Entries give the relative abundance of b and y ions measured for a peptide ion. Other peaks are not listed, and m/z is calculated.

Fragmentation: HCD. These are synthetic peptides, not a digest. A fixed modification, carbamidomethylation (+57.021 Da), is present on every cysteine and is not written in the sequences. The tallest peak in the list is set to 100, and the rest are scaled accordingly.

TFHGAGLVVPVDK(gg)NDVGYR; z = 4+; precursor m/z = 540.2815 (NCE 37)
175.119 : 20 = y1; 286.135 : 2 = b6++; 338.182 : 8 = y2; 342.677 : 2 = b7++; 386.182 : 20 = b3; 395.204 : 75 = y3;
443.204 : 8 = b4; 483.244 : 3 = y7++; 494.272 : 61 = y4; 514.241 : 13 = b5; 540.757 : 5 = y8++; 571.262 : 37 = b6;
590.291 : 3 = y9++; 609.299 : 22 = y5; 638.818 : 68 = y10++; 684.346 : 100 = b7; 723.342 : 39 = y6; 783.415 : 77 = b8;
882.483 : 8 = b9; 965.480 : 24 = y7; 1080.507 : 68 = y8; 1179.575 : 25 = y9; 1276.628 : 2 = y10

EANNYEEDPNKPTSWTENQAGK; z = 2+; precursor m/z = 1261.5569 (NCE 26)
204.134 : 11 = y2; 275.171 : 17 = y3; 403.230 : 7 = y4; 429.173 : 8 = b4; 517.273 : 18 = y5; 592.236 : 21 = b5;
646.315 : 11 = y6; 721.279 : 15 = b6; 747.363 : 17 = y7; 779.386 : 10 = y14++; 850.321 : 10 = b7; 933.442 : 7 = y8;
965.348 : 69 = b8; 1020.474 : 8 = y9; 1104.496 : 11 = y19++; 1159.993 : 11 = b20++; 1161.517 : 12 = y20++; 1197.036 : 10 = y21++;
1218.575 : 62 = y11; 1304.539 : 12 = b11; 1346.670 : 6 = y12; 1502.639 : 7 = b13; 1557.766 : 100 = y14; 1672.792 : 13 = y15

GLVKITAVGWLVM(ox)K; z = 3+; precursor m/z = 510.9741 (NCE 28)
147.113 : 12 = y1; 171.113 : 5 = b2; 253.654 : 3 = y4++; 270.181 : 4 = b3; 294.148 : 20 = y2; 342.226 : 1 = b7++;
346.694 : 11 = y5++; 375.204 : 9 = y6++; 393.217 : 43 = y3; 424.739 : 8 = y7++; 506.301 : 62 = y4; 510.781 : 15 = y9++;
511.360 : 3 = b5; 569.853 : 1 = b11++; 612.408 : 12 = b6; 631.370 : 3 = y11++; 680.905 : 8 = y12++; 683.445 : 100 = b7;
692.380 : 29 = y5; 749.401 : 93 = y6; 782.513 : 21 = b8; 839.535 : 31 = b9; 848.470 : 6 = y7; 919.507 : 1 = y8;
1025.614 : 9 = b10

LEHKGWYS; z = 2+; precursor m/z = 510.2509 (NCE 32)
106.050 : 38 = y1; 243.134 : 42 = b2; 269.113 : 50 = y2; 376.198 : 14 = b6++; 380.193 : 43 = b3; 389.188 : 63 = y6++;
453.709 : 16 = y7++; 457.730 : 37 = b7++; 508.288 : 23 = b4; 565.309 : 23 = b5; 640.309 : 43 = y5; 751.389 : 48 = b6;
777.368 : 100 = y6; 906.410 : 34 = y7; 914.452 : 9 = b7

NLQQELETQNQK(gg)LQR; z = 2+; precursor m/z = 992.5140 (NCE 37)
175.119 : 35 = y1; 228.134 : 33 = b2; 303.178 : 28 = y2; 356.193 : 37 = b3; 416.262 : 28 = y3; 484.251 : 6 = b4;
613.294 : 14 = b5; 658.399 : 26 = y4; 726.378 : 5 = b6; 786.458 : 23 = y5; 900.501 : 45 = y6; 1028.560 : 41 = y7;
1129.607 : 100 = y8; 1258.650 : 91 = y9; 1371.734 : 68 = y10; 1500.776 : 42 = y11; 1628.835 : 25 = y12; 1756.894 : 4 = y13

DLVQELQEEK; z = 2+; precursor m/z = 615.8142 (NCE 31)
147.113 : 11 = y1; 229.118 : 63 = b2; 276.155 : 6 = y2; 328.187 : 19 = b3; 405.198 : 7 = y3; 452.225 : 8 = y7++;
456.245 : 4 = b4; 501.759 : 17 = y8++; 533.257 : 14 = y4; 558.301 : 3 = y9++; 585.288 : 8 = b5; 646.341 : 24 = y5;
775.383 : 60 = y6; 903.442 : 100 = y7; 1002.510 : 45 = y8

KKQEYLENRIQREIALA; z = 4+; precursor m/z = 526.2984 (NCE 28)
129.102 : 5 = b2++; 203.139 : 10 = y2; 339.184 : 5 = b5++; 395.727 : 2 = b6++; 592.349 : 8 = y10++; 610.339 : 8 = b14+++;
634.018 : 100 = b15+++; 656.870 : 31 = y11++; 658.697 : 3 = y16+++; 671.713 : 84 = b16+++; 713.412 : 23 = y12++; 794.944 : 5 = y13++;
950.524 : 3 = b15++

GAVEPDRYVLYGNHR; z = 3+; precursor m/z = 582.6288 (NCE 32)
129.066 : 4 = b2; 175.119 : 7 = y1; 228.134 : 11 = b3; 312.178 : 1 = y2; 323.656 : 4 = y5++; 357.177 : 2 = b4;
380.198 : 2 = y6++; 426.221 : 1 = y3; 444.714 : 1 = b8++; 483.242 : 14 = y4; 589.315 : 11 = y9++; 646.306 : 19 = y5;
646.828 : 1 = y10++; 695.355 : 100 = y11++; 725.358 : 1 = b7; 759.390 : 12 = y6; 759.876 : 41 = y12++; 809.410 : 20 = y13++;
858.458 : 1 = y7; 888.421 : 4 = b8; 987.489 : 5 = b9; 1021.521 : 2 = y8; 1100.573 : 3 = b10